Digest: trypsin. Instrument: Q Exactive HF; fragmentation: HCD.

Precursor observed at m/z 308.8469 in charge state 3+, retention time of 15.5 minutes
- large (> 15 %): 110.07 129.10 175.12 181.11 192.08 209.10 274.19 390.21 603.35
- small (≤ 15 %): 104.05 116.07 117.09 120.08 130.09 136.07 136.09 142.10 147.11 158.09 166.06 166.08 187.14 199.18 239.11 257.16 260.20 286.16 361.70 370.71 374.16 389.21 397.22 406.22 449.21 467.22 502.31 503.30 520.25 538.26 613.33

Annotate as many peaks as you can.
110.07 H immonium | 158.09 y1-NH3 | 175.12 y1 | 181.11 int(AH-CO) | 209.10 int(AH) | 239.11 int(HT) | 257.16 y2-NH3 | 274.19 y2 | 361.70 y6-H2O 2+ | 370.71 y6 2+ | 389.21 y3 | 397.22 y7-H2O 2+ | 406.22 y7 2+ | 467.22 int(HTLD) | 603.35 y5

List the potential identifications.
IAHTLDVR [99%]